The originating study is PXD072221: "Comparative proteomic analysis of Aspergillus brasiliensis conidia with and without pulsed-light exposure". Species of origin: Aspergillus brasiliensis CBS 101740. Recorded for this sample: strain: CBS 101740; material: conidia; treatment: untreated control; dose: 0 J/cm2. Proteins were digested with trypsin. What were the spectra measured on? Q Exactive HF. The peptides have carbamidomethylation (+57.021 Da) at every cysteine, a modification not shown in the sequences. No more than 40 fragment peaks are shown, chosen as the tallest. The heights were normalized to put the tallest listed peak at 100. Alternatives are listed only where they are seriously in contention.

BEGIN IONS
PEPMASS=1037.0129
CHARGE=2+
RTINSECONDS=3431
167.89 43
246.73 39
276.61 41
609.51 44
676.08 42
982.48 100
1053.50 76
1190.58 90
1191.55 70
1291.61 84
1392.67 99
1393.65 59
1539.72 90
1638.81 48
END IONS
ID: LTGYVFTTHAWVQSYGSR
Assignment confidence: 90%
PTMs: none; Formula: C96H137N25O27; Calculated monoisotopic mass: 2072.0116 Da; Precursor error: -0.2 ppm; Share of listed intensity explained: 64%; Source protein: 5-methyltetrahydropteroyltriglutamate--homocysteine S-methyltransferase (ASPBRDRAFT_31046, A0A1L9UI03); Taxon: Aspergillus brasiliensis; Neutral mass: 2072.011 Da
What each peak is:
m/z 982.48: y8+
m/z 1053.50: y9+
m/z 1190.58: y10+
m/z 1291.61: y11+
m/z 1392.67: y12+
m/z 1539.72: y13+
m/z 1638.81: y14+